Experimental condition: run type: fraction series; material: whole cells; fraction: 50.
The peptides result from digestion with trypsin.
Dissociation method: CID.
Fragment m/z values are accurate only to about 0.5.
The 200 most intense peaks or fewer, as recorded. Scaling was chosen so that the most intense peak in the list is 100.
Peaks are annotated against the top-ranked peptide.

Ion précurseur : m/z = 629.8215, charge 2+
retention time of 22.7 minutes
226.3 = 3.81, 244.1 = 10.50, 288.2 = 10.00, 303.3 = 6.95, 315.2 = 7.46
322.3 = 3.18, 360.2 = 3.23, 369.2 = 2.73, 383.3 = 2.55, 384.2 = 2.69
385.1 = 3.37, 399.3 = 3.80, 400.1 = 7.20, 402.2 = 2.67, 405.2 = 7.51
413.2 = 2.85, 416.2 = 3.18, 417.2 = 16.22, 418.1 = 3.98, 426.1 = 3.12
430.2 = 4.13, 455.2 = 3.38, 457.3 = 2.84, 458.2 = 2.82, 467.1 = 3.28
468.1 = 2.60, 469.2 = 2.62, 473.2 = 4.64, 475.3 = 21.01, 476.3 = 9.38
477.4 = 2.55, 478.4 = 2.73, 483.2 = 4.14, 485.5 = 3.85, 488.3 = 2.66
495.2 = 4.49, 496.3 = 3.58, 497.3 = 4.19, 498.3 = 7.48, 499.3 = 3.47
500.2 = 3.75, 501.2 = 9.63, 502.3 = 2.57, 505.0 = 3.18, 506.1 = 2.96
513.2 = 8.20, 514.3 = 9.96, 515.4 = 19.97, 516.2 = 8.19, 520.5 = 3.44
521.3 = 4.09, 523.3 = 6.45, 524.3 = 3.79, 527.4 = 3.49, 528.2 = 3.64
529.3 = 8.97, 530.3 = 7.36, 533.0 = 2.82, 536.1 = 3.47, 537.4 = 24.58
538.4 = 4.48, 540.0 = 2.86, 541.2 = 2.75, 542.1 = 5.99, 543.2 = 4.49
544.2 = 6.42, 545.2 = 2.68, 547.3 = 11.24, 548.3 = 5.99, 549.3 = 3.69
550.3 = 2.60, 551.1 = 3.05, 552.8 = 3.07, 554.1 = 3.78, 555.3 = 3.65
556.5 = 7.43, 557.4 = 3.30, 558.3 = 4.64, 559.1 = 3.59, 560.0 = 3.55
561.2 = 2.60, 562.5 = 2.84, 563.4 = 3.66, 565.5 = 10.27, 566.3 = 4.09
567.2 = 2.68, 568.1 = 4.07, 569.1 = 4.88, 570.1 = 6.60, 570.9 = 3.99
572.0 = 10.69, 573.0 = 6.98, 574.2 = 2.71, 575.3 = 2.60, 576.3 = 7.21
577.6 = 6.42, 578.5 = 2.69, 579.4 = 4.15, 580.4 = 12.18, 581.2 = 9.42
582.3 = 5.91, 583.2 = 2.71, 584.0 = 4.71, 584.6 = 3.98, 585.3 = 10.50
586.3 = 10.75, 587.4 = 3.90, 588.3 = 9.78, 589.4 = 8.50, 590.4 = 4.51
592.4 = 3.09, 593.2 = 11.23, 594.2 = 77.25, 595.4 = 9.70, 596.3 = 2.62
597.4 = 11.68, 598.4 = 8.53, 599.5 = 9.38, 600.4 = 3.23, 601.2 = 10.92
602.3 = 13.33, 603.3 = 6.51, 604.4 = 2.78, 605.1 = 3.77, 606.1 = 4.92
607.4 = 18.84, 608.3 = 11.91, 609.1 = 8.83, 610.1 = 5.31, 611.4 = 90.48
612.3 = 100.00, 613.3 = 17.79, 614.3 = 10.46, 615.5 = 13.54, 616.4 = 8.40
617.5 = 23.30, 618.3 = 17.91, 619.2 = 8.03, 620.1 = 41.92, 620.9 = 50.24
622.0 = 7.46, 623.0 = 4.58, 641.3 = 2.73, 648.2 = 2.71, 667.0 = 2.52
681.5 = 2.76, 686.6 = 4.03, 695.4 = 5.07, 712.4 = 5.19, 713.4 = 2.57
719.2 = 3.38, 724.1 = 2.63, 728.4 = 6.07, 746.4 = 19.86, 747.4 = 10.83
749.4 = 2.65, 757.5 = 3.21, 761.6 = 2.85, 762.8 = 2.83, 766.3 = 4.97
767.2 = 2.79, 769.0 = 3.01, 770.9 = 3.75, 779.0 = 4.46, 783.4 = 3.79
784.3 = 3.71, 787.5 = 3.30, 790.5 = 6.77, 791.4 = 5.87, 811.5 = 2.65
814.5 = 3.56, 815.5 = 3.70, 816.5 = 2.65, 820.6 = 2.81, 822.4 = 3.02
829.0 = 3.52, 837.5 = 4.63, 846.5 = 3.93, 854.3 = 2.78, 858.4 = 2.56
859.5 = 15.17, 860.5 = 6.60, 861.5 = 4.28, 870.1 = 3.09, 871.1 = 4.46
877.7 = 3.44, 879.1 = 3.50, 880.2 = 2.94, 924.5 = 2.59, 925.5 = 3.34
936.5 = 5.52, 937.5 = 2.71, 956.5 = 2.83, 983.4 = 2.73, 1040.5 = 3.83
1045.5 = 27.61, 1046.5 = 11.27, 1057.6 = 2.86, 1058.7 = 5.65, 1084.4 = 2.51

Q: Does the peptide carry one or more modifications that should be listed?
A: No, none to report.

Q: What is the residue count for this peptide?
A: A total of 14 residues.

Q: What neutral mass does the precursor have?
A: A neutral mass of 1257.628 Da follows from (m/z − 1.00728) × 2.

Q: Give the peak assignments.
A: y5 at 405.2, y7 +AA at 547.3, y8 +A at 618.3, y9 +Q at 746.4, y10 +L at 859.5, y12 +GE at 1045.5, b4 at 400.1, b5 +L at 513.2, b7 +QA at 712.4, b8 +A at 783.4, y3-NH3 at 244.1, precursor-H2O++ at 620.9, y8 iso1 at 619.2, b7 iso1 at 713.4, y9 iso1 at 747.4, y10 iso1 at 860.5, y12 iso1 at 1046.5

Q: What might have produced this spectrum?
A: NVGELQAAASGGGK
Probability correct: 99%

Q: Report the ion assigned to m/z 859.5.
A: The ion observed at m/z 859.5 is y10. It represents the last 10 residues (LQAAASGGGK), charge 1+.